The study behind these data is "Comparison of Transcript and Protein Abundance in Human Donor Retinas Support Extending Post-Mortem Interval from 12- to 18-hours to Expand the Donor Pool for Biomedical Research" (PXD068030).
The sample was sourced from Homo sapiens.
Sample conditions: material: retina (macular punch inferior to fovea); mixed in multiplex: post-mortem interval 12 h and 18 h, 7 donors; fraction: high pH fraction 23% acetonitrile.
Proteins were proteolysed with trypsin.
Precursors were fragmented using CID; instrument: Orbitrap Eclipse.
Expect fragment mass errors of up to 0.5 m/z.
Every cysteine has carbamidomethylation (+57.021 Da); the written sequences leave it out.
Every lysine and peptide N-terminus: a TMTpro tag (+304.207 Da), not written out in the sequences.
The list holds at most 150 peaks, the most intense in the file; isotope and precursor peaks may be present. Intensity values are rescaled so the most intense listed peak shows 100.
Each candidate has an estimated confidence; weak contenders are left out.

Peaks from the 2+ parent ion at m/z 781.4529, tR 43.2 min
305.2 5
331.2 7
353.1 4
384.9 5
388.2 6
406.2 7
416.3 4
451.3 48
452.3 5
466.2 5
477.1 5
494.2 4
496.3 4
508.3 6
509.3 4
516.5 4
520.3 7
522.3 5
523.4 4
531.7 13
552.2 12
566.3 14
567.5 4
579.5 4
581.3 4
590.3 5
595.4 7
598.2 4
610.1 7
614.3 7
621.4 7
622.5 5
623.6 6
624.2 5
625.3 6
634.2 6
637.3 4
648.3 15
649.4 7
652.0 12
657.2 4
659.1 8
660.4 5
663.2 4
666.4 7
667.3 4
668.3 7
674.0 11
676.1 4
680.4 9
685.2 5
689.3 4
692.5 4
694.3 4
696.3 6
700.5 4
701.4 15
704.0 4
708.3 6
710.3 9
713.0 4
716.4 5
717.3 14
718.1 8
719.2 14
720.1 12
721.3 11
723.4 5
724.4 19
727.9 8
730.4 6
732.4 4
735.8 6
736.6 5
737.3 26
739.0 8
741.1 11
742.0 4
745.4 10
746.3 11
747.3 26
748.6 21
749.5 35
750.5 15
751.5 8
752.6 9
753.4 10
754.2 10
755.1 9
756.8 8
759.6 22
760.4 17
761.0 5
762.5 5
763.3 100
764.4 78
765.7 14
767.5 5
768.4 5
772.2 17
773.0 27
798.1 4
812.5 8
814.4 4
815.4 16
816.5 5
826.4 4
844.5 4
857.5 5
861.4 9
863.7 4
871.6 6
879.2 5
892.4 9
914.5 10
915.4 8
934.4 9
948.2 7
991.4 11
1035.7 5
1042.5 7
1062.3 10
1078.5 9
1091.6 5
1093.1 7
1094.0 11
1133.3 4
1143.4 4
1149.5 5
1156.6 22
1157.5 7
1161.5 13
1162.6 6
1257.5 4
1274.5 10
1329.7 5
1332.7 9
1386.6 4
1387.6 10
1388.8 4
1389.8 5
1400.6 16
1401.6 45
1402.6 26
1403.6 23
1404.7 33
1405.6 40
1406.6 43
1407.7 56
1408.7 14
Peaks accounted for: 614.3: y6 | 701.4: y7 | 815.4: y8 | 914.5: y9 | 1042.5: y10 | 1156.6: y11 | 406.2: b1 | 520.3: b2 | 648.3: b3 | 747.3: b4 | 861.4: b5 | 1161.5: b9 | 1274.5: b10 | 1387.6: b11 | 730.4: b4-NH3 | 772.2: precursor-H2O++ | 649.4: b3 13C | 816.5: y8 13C | 1157.5: y11 13C | 1162.6: b9 13C | 1388.8: b11 13C
Likeliest peptide: TNQVNSGGVLLR 90%
Chemical formula: C60[13C]7H117N19[15N]2O21 | Theoretical neutral mass: 1560.8908 Da | Precursor mass error: +0.3 ppm | Explained intensity: 14% | Bonds covered: 9 of 11